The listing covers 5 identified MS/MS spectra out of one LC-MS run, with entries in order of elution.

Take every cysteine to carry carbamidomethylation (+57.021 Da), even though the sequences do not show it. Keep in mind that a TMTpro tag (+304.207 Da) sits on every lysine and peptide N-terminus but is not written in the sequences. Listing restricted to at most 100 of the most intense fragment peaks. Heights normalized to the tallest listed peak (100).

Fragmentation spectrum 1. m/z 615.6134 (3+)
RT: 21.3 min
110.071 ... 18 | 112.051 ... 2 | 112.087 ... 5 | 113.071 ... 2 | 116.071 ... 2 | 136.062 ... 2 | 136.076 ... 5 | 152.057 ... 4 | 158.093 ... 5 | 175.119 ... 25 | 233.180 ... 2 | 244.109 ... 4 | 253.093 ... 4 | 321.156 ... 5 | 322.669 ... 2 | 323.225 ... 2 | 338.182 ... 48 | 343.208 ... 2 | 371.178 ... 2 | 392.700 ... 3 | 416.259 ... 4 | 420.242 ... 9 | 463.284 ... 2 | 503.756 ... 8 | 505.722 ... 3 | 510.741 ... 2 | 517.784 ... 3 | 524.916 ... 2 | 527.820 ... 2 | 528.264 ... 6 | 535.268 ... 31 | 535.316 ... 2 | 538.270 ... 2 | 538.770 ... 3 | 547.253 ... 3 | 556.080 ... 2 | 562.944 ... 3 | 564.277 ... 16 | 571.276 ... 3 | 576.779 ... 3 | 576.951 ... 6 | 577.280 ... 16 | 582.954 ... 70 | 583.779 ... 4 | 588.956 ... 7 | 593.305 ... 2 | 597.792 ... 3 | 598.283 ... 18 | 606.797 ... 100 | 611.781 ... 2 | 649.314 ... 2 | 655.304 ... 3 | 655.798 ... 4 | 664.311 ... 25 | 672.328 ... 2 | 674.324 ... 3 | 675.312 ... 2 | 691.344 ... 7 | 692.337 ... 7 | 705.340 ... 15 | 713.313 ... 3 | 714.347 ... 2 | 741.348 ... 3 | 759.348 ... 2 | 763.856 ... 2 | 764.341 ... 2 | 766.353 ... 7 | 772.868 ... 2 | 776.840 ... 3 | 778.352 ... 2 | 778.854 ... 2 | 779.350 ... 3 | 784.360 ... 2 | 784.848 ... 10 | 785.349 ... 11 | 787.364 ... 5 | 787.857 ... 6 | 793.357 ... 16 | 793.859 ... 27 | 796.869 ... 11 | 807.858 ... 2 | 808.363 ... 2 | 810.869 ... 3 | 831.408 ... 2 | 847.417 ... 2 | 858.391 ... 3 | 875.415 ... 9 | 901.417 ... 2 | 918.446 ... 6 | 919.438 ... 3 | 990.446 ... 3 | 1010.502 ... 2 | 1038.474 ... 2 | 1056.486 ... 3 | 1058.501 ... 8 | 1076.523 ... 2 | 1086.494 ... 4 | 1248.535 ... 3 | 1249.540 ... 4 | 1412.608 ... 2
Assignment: DDHS[Phospho]ASRQPEYR
Estimated confidence: 0.99
Also possible: n/a
Elemental formula: C67[13C]7H115N22[15N]2O29P
Order not shown by the fragments: A5-R7, P9-E10
Fragment assignments:
Imm-H: 110.071
Imm-R-NH3: 112.087
Imm-Y: 136.076
y1-NH3: 158.093
y1: 175.119
int(DH): 253.093
y2-NH3: 321.156
y2: 338.182
b4-H3PO4 2+: 371.178
b1: 420.242
y8 2+: 503.756
b7-H3PO4 2+: 528.264
b2: 535.268
y9-H3PO4 2+: 538.270
y9-H3PO4 2+ M+1: 538.770
y4-NH3: 547.253
y4: 564.277
parent-H3PO4 3+: 582.954
y10-H3PO4 2+: 606.797
y11-H3PO4 2+: 664.311
b3: 672.328
y5-H2O: 674.324
y5-NH3: 675.312
y5: 692.337
b10-H3PO4 2+: 705.340
b4-H3PO4: 741.348
y6-NH3: 831.408
y7-NH3: 918.446

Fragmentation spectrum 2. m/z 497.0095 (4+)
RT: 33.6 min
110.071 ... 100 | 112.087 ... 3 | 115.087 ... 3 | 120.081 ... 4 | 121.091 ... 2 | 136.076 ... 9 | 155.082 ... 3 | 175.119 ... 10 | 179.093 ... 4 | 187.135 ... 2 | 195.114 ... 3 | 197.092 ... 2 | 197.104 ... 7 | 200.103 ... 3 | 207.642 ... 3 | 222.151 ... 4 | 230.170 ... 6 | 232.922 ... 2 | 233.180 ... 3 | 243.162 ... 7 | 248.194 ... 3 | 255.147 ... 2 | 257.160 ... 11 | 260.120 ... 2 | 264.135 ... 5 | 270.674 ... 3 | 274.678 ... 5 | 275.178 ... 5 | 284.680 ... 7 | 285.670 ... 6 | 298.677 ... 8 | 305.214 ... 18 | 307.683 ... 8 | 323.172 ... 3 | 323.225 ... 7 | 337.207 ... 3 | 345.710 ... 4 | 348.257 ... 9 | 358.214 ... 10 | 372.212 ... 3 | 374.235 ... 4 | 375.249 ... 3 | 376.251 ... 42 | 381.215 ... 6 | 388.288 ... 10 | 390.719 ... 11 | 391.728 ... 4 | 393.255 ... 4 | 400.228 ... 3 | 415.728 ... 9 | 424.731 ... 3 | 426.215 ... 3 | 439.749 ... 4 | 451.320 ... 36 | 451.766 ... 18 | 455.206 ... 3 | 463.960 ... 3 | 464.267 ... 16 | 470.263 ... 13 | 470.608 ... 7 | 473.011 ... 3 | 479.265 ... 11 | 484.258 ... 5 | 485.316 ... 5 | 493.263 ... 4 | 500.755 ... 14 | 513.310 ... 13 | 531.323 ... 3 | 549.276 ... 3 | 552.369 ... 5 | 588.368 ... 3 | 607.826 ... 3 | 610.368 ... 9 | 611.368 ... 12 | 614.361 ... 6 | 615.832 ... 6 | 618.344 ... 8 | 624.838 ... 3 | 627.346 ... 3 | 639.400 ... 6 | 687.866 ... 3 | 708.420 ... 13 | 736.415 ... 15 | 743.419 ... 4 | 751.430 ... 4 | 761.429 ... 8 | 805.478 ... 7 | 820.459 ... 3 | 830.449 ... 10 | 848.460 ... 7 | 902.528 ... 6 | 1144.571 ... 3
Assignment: AHTFSHPPS[Phospho]STK
Estimated confidence: 0.95
Also possible: AHTFSHPPSS[Phospho]TK, probability 0.05
The fragments leave the site open.
Elemental formula: C73[13C]14H136N19[15N]4O27P
Order not shown by the fragments: P7-S9
Fragment assignments (first sequence):
Imm-H: 110.071
Imm-F: 120.081
int(PP): 195.114
b2 2+: 257.160
b3-H2O 2+: 298.677
tag ion: 305.214
b3 2+: 307.683
a1: 348.257
b4-H2O 2+: 372.212
b1: 376.251
b4 2+: 381.215
b5-H2O 2+: 415.728
b5 2+: 424.731
y1: 451.320
y6-H3PO4 2+: 451.766
b6-H2O 2+: 484.258
a2: 485.316
b6 2+: 493.263
y6 2+: 500.755
b2: 513.310
y2: 552.369
b3: 614.361
y3: 639.400
y10-H3PO4 2+: 687.866
y4-H3PO4: 708.420
b4-H2O: 743.419
b4: 761.429
y5-H3PO4: 805.478
a5: 820.459
b5-H2O: 830.449
b5: 848.460
y6-H3PO4: 902.528

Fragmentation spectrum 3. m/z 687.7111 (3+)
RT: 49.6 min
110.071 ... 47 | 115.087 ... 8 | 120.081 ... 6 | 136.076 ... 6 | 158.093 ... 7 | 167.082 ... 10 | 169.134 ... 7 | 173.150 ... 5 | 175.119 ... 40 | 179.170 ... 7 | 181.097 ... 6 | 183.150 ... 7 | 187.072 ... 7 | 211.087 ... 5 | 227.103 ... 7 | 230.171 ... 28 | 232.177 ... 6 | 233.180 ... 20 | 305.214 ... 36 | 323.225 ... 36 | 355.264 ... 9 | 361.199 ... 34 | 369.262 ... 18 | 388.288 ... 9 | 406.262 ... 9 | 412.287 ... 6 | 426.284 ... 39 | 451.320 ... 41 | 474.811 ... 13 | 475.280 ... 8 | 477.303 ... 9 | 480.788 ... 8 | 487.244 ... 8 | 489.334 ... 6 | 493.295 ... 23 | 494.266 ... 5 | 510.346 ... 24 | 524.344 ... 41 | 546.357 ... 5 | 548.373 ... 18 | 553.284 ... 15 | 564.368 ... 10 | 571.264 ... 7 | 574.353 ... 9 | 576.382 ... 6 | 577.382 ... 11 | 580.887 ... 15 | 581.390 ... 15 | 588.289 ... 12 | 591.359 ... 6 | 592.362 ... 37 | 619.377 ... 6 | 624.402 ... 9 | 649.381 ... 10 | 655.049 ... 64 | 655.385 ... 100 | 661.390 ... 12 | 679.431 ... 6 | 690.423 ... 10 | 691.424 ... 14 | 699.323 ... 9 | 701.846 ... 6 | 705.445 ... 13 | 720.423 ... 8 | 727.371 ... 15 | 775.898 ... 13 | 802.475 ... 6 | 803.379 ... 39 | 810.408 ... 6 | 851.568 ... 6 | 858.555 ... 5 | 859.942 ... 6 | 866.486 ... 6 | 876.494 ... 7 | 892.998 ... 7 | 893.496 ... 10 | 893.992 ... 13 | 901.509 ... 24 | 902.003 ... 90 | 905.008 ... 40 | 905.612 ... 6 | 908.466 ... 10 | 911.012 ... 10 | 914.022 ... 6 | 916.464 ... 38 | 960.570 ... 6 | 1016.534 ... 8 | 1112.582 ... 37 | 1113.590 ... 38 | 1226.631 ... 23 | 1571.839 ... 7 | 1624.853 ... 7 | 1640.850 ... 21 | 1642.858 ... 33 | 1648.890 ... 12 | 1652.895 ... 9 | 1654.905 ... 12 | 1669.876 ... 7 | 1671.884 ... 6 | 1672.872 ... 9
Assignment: KNPVISQTGS[Phospho]WR
Estimated confidence: 0.85
Also possible: KNPVISQT[Phospho]GSWR, probability 0.15
The fragments leave the site open.
Elemental formula: C76[13C]14H148N21[15N]4O27P
Order not shown by the fragments: Q7-S10
Fragment assignments (first sequence):
y1-NH3: 158.093
y1: 175.119
tag ion: 305.214
y2: 361.199
b1 2+: 369.262
b2 2+: 426.284
b3 2+: 474.811
y4-H3PO4: 487.244
b4 2+: 524.344
b5 2+: 580.887
b5 2+ M+1: 581.390
y5-H3PO4: 588.289
b6 2+: 624.402
parent-H3PO4 3+: 655.049
parent-H3PO4 3+ M+1: 655.385
b7-H2O 2+: 679.431
y7-H3PO4: 803.379
b2: 851.568
y8-H3PO4: 916.464
y10-H3PO4: 1112.582
y10-H3PO4 M+1: 1113.590
y11-H3PO4: 1226.631

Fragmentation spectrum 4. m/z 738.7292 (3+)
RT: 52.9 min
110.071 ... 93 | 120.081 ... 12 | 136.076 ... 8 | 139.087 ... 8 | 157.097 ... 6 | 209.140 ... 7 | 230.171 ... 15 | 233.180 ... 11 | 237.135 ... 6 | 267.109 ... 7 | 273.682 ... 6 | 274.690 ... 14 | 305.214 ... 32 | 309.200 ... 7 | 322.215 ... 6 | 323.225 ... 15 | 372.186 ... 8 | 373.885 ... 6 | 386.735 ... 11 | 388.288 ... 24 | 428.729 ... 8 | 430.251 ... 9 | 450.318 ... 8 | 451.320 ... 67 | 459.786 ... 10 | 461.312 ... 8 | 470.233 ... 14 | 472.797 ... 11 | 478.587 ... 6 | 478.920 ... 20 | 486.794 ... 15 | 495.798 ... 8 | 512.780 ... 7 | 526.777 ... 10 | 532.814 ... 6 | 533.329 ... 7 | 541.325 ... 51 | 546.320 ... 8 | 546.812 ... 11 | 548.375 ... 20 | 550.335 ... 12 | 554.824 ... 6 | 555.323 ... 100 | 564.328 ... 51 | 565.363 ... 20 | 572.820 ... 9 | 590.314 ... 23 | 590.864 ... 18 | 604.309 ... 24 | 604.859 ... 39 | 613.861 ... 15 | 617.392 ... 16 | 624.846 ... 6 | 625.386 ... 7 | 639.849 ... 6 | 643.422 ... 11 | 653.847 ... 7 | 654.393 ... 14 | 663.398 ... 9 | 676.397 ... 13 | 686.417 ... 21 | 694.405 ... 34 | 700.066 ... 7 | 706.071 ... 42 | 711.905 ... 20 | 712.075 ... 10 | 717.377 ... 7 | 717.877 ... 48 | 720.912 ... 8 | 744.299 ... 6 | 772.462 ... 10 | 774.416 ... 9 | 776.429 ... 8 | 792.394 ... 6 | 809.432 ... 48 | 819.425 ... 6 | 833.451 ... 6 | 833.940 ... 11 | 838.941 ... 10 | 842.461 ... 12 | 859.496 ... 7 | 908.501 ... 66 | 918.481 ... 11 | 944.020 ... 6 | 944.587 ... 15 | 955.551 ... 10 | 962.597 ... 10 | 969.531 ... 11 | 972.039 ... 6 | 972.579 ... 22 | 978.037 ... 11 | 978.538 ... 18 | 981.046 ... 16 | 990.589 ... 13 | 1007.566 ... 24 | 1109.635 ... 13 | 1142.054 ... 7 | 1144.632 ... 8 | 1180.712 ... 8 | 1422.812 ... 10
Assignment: RLS[Phospho]ESLHVVDENK
Estimated confidence: 0.98
Also possible: n/a
Elemental formula: C80[13C]14H159N22[15N]4O32P
Order not shown by the fragments: L2-L6
Fragment assignments:
Imm-H: 110.071
int(HV-CO): 209.140
int(HV): 237.135
tag ion: 305.214
b3-H3PO4 2+: 322.215
b4-H3PO4 2+: 386.735
b5-H3PO4 2+: 430.251
y1: 451.320
b1: 461.312
b5-H2O 2+: 470.233
b6-H3PO4 2+: 486.794
b6-H2O 2+: 526.777
b7-H3PO4 2+: 555.323
y2: 565.363
y7 2+: 572.820
b7 2+: 604.309
b8-H3PO4 2+: 604.859
b3-H3PO4: 643.422
b8 2+: 653.847
b9-H3PO4 2+: 654.393
y3-H2O: 676.397
y3: 694.405
parent-H3PO4 3+: 706.071
b10-H3PO4 2+: 711.905
b4-H3PO4: 772.462
b11-H3PO4 2+: 776.429
y4-NH3: 792.394
y4: 809.432
b12-H3PO4 2+: 833.451
b5-H3PO4: 859.496
y5: 908.501
b6-H3PO4: 972.579
y6: 1007.566
b7-H3PO4: 1109.635
y7: 1144.632
b10-H3PO4: 1422.812

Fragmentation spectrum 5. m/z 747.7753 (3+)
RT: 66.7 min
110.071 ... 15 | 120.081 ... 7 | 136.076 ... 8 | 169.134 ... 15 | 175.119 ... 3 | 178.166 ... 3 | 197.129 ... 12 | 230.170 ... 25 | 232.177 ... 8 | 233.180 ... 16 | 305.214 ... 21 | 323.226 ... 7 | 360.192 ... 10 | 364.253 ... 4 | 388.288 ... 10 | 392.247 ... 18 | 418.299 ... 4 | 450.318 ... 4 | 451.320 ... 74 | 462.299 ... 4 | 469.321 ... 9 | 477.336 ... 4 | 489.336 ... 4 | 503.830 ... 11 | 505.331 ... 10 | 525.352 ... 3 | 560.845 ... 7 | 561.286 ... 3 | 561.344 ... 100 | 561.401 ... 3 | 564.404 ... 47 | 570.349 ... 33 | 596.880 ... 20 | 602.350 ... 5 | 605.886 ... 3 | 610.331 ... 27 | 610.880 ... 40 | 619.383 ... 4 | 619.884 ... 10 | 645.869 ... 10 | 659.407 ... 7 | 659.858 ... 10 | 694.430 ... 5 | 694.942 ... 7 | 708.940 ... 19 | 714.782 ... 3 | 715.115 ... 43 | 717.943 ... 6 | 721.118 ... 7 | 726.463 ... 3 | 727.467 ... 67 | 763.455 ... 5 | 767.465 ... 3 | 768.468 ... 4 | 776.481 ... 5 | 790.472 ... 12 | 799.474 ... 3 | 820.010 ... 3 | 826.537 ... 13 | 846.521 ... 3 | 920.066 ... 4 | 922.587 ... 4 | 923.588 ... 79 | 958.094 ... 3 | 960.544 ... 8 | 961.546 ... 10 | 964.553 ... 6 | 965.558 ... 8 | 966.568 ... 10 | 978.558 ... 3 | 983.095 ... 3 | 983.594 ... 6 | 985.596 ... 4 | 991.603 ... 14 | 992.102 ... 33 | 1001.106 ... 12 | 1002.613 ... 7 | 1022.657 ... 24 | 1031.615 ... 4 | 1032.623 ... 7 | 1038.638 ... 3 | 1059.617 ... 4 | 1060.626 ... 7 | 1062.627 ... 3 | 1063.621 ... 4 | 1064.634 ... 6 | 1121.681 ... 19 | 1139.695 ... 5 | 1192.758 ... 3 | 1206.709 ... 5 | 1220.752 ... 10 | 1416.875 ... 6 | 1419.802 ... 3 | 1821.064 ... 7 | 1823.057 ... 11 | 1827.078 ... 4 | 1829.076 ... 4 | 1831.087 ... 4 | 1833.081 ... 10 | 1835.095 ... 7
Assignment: SIKS[Phospho]DVPVYLK
Estimated confidence: 0.99
Also possible: n/a
Elemental formula: C82[13C]21H173N16[15N]6O29P
Order not shown by the fragments: S4-D5
Fragment assignments:
Imm-Y: 136.076
int(VP-CO): 169.134
int(VP): 197.129
tag ion: 305.214
int(PVY): 360.192
a1: 364.253
b1: 392.247
y1: 451.320
y5 2+: 462.299
b3 2+: 469.321
a2: 477.336
b4-H3PO4 2+: 503.830
b2: 505.331
b5-H3PO4 2+: 561.344
y2: 564.404
b5 2+: 610.331
b6-H3PO4 2+: 610.880
b7-H3PO4 2+: 659.407
b8-H3PO4 2+: 708.940
parent-H3PO4 3+: 715.115
y3: 727.467
b9-H3PO4 2+: 790.472
y9-H3PO4 2+: 820.010
y4: 826.537
y5: 923.588
y6: 1022.657
b5-H3PO4: 1121.681
y8-H3PO4: 1206.709
b6-H3PO4: 1220.752
b8-H3PO4: 1416.875

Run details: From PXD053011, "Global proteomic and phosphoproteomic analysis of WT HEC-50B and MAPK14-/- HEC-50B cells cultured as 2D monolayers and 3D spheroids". The sample was prepared from Homo sapiens. Conditions of this sample: strain: HEC-50B; material: cells; time: 12 days culture; extract: phosphopeptides (Fe-NTA enrichment); mixed conditions: wild type and MAPK14 knockout, 2D monolayer and 3D spheroid; fraction: 2. The peptides result from digestion with trypsin. Run on Orbitrap Exploris 480, fragmented with HCD.